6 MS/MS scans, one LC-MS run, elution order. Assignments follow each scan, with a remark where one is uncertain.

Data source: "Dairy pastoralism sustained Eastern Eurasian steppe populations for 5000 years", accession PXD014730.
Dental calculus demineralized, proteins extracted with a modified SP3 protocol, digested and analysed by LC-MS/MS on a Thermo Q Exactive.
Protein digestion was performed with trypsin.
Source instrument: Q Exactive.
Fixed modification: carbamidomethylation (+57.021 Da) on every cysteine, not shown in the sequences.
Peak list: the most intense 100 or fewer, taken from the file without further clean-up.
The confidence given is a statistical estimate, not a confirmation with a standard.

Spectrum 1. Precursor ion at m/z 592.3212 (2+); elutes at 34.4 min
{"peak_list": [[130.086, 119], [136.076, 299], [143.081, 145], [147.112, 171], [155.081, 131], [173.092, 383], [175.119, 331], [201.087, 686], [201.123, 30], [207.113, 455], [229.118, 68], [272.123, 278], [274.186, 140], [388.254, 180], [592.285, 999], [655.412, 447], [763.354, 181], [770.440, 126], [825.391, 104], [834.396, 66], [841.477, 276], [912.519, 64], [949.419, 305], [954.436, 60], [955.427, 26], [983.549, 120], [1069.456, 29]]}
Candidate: AEAAADPAVVAAK
Confidence: 99%
Modifications: none
Calculated monoisotopic mass: 1182.6245 Da
Order not shown by the fragments: A1-E2, P7-V9, V10-A12
Labelled peaks: 130.086 is y1-NH3, 143.081 is internal-AA, 147.112 is y1, 173.092 is a2, 201.087 is b2, 201.123 is y2-NH3, 272.123 is b3, 388.254 is y4, 655.412 is y7, 770.440 is y8, 841.477 is y9, 912.519 is y10, 983.549 is y11

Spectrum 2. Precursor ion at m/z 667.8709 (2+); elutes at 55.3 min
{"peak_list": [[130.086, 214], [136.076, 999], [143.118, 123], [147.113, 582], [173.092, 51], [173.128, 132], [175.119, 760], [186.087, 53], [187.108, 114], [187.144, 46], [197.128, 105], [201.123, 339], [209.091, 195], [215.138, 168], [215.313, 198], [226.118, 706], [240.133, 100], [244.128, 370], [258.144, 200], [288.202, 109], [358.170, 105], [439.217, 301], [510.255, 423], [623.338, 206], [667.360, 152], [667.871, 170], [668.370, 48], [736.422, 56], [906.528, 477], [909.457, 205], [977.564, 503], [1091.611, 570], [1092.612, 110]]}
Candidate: DKNAGLLLAYEK
Confidence: 99%
Modifications: none
Calculated monoisotopic mass: 1333.7242 Da
Order not shown by the fragments: D1-K2, G5-L6, Y10-E11
Labelled peaks: 130.086 is y1-NH3, 136.076 is imm(Y), 147.113 is y1, 186.087 is internal-NA, 226.118 is b2-H2O, 244.128 is b2, 258.144 is y2-H2O, 358.170 is b3, 439.217 is y3, 510.255 is y4, 623.338 is y5, 667.871 is prec 2+, 668.370 is prec 2+ iso1, 736.422 is y6, 906.528 is y8, 977.564 is y9, 1091.611 is y10, 1092.612 is y10 iso1

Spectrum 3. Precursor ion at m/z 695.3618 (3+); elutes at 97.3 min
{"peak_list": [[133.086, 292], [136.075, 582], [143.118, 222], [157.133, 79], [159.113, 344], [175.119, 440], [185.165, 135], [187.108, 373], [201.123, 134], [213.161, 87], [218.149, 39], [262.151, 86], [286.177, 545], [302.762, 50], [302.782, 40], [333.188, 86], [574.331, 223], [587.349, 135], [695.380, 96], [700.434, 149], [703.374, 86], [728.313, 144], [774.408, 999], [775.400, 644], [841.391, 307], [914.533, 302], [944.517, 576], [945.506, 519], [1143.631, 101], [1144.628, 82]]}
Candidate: SPDLDAQ[Deamidated]LVAQGIAEQLASR via the M+1 peak
Confidence: 90%
Modifications: deamidation on Q7
Calculated monoisotopic mass: 2082.0593 Da
Order not shown by the fragments: S1-Q7, V9-Q11, G12-I13, Q16-L17
Labelled peaks: 175.119 is y1, 262.151 is y2, 333.188 is y3, 574.331 is y5, 703.374 is y6, 728.313 is b7, 774.408 is y7, 841.391 is b8, 944.517 is y9

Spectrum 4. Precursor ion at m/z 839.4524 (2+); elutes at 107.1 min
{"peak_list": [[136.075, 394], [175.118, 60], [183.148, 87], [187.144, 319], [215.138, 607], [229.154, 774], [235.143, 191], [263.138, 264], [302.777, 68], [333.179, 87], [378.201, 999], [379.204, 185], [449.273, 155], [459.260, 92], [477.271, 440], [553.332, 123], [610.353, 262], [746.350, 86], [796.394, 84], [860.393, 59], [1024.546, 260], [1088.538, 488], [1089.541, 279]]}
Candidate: TLYVIPFSM[Oxidation]GPLGGPI
Confidence: 80%
Alternatives: TLYVIP[Oxidation]FSMGPLGGPI (10%)
The fragments leave the site open.
Labelled peaks under the best match: 136.075 is imm(Y), 187.144 is a2, 215.138 is b2, 229.154 is y2, 235.143 is internal-YV-CO, 263.138 is internal-YV, 378.201 is b3, 379.204 is b3 iso1, 449.273 is a4, 459.260 is b4-H2O, 477.271 is b4, 553.332 is y6, 610.353 is y7, 1024.546 is y11-CH4SO, 1088.538 is y11, 1089.541 is y11 iso1

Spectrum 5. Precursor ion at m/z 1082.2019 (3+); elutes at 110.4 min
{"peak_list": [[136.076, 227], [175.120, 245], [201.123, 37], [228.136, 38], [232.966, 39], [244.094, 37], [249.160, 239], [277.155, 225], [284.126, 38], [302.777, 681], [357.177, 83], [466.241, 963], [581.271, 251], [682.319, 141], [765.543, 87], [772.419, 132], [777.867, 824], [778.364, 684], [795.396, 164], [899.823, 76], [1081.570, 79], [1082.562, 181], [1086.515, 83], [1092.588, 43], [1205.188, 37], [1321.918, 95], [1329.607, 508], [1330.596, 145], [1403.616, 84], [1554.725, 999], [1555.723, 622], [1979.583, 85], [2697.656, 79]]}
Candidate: YLLDPAVFTALENIEPGAGGEYQLTDGYAR via the M+1 peak
Confidence: 85%
Alternatives: YLLDPAVFTALEN[Deamidated]IEPGAGGEYQLTDGYAR (5%)
Deamidation and a 13C precursor both add about 1 Da.
Modifications: none
Calculated monoisotopic mass: 3242.5772 Da
Order not shown by the fragments: Y1-L2, L3-V7, F8-E15, P16-A18, G19-E21, Y22-Q23, G27-A29
Labelled peaks under the best match: 136.076 is imm(Y), 175.120 is y1, 228.136 is internal-NI, 244.094 is internal-EN, 249.160 is a2, 277.155 is b2, 284.126 is internal-DPA, 357.177 is internal-LEN, 466.241 is y4, 581.271 is y5, 682.319 is y6, 772.419 is b7, 777.867 is y15 2+, 778.364 is y15 2+ iso1, 795.396 is y7, 1086.515 is y9, 1329.607 is y12, 1554.725 is y15, 1555.723 is y15 iso1

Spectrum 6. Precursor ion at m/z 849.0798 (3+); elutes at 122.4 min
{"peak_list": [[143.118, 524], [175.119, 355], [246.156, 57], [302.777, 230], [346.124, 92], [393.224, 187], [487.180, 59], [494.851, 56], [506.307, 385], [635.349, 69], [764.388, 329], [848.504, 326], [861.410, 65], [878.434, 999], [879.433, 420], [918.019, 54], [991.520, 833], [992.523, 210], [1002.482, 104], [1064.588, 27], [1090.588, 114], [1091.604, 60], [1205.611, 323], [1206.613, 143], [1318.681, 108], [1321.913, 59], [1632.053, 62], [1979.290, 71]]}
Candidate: GISEESSFLEM[Oxidation]LDVLNEELFAR via the M+1 peak
Confidence: 99%
Modifications: oxidation on M11
Calculated monoisotopic mass: 2543.2101 Da
Order not shown by the fragments: G1-M11
Labelled peaks: 143.118 is a2, 175.119 is y1, 246.156 is y2, 346.124 is internal-SEE, 393.224 is y3, 506.307 is y4, 635.349 is y5, 764.388 is y6, 861.410 is y7-NH3, 878.434 is y7, 879.433 is y7 iso1, 991.520 is y8, 992.523 is y8 iso1, 1090.588 is y9, 1205.611 is y10, 1206.613 is y10 iso1, 1318.681 is y11